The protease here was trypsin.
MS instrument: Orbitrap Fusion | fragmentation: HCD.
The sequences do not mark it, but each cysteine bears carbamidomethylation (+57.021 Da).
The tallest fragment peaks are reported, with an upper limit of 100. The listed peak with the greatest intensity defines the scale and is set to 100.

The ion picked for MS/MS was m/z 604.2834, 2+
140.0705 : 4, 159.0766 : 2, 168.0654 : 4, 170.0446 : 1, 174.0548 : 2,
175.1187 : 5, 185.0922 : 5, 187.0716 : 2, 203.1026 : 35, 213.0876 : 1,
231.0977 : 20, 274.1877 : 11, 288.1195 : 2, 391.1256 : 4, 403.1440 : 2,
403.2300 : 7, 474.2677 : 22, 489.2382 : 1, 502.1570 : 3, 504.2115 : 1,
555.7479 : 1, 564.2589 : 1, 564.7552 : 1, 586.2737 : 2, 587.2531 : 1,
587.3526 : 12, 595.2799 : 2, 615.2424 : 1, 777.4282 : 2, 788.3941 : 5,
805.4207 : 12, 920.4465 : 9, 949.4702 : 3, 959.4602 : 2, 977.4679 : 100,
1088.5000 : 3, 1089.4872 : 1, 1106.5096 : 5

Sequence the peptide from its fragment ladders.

From precursor m/z 604.2834 and charge 2+, the neutral mass comes to 1206.552 Da.

y ions, from the C-terminus, starting at water plus a proton (19.018):
y1 175.1187: +156.1009 = R
y2 274.1877: +99.0690 = V
y3 403.2300: +129.0423 = E
y4 474.2677: +71.0377 = A
y5 587.3526: +113.0849 = L/I
y 805.4207: +218.0681 = maybe A + M(+15.99), or M + S; order not shown
y 920.4465: +115.0258 = D
y 977.4679: +57.0214 = G
y 1106.5096: +129.0417 = E
Intact peptide (MH+) less the final y ion: 101.05 = T

b fragments, read from the N-terminus, starting with one proton (1.007):
b2 231.0977: +230.0904 = maybe E + T, or M + V; order not shown
b3 288.1195: +57.0218 = G
b4 403.1440: +115.0245 = D

Putting the steps together: TEGD[218.0681 Da]LAEVR. This is not a full sequence. Leu and Ile weigh the same, so both are written L.

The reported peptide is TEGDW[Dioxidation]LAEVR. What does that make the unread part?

The gap of 218.0681 is W[Dioxidation], calculated 218.069.
Whole peptide: calculated 1206.552 Da, measured 1206.552.

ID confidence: fairly confident
Fragment annotation: 159.0766 int. EG-CO, 175.1187 y1, 187.0716 int. EG, 203.1026 a2, 213.0876 b2-H2O, 231.0977 b2, 274.1877 y2, 288.1195 b3, 391.1256 int. GDW[Dioxidation], 403.1440 b4, 403.2300 y3, 474.2677 y4, 489.2382 y8(2+), 504.2115 int. GDW[Dioxidation]L, 587.3526 y5, 595.2799 precursor-H2O(2+), 788.3941 y6-NH3, 805.4207 y6, 920.4465 y7, 959.4602 y8-H2O, 977.4679 y8, 1088.5000 y9-H2O, 1089.4872 y9-NH3, 1106.5096 y9